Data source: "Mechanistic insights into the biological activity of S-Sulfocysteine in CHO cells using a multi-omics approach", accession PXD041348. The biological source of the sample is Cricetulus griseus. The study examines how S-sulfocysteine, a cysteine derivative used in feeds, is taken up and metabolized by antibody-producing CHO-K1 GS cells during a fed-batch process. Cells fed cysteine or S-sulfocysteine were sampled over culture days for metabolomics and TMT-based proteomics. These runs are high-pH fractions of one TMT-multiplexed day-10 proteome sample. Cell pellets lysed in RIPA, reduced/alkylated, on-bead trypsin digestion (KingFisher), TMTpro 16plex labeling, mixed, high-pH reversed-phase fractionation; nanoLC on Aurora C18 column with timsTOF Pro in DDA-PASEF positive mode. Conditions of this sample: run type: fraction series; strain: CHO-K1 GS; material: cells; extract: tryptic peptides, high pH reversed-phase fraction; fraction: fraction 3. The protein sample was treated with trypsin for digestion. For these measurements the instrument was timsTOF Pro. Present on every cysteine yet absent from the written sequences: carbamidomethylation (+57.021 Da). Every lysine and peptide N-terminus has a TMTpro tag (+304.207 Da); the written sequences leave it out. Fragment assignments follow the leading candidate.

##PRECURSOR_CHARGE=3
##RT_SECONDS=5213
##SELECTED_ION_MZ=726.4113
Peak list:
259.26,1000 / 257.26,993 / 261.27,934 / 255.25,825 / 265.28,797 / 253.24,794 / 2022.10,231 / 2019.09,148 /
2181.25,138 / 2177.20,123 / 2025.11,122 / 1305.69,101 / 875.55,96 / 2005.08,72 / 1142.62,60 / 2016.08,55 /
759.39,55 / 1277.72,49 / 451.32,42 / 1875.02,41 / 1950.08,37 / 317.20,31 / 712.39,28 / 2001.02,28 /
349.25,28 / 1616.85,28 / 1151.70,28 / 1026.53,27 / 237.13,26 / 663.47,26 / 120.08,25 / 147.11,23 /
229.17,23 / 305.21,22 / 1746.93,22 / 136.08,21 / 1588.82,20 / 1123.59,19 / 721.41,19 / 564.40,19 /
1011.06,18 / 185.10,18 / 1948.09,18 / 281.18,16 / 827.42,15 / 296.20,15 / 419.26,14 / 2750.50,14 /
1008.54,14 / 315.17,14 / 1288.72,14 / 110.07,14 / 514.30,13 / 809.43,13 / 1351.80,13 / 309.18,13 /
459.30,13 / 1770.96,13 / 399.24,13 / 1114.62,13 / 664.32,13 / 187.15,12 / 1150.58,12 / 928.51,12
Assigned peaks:
451.32 → y1
712.39 → y3
827.42 → y4
1026.53 → y6
1151.70 → b4
305.21 → cleaved tag
Best hit: WKEVAQDCTK - probable
Calculated mass: 2176.2132 Da
Intensity explained: 2%
Backbone bonds with an ion: 4 of 9
Residues the ladder does not order: W1-V4, A5-Q6, C8-T9